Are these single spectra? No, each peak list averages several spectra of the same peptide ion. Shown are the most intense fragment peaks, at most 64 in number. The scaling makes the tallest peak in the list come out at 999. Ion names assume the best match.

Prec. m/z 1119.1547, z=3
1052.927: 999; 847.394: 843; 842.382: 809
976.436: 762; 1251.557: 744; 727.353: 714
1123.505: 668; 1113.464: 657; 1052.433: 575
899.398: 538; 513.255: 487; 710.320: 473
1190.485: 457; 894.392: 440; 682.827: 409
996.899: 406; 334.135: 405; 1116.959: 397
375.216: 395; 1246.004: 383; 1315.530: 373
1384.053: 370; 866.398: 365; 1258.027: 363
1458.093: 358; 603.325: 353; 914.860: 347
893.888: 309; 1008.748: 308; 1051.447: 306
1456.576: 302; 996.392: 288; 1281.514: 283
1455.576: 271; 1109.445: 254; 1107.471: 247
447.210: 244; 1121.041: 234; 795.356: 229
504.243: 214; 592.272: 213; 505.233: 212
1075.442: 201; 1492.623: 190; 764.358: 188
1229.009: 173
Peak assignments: 375.216 y3, 603.325 y5, 847.394 y7, 976.436 y8, 1123.505 y9, 1251.557 y10, 682.827 y11^2+, 764.358 y12^2+, 893.888 y15^2+, 1051.447 y18^2+, 1229.009 y21^2+, 513.255 b5, 727.353 b7, 842.382 b8, 899.398 b9, 710.320 b7-NH3, 1107.471 b11-H2O, 1113.464 precursor-NH3^3+, 894.392 y15^2+ isotope
Best match: LNEGVDVDGPEEGEEGSDYIQFEDEDIDKI (90%)
Modifications: none; Molecular formula: C142H211N33O61; Share of listed intensity explained: 51%; Stretches of unproven order: L1-V5, D6-V7, P10-E12, G13-E15, G16-D18, D24-E25, D26-I27, D28-I30

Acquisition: organism=Zea mays. MS/MS fragmentation: CID.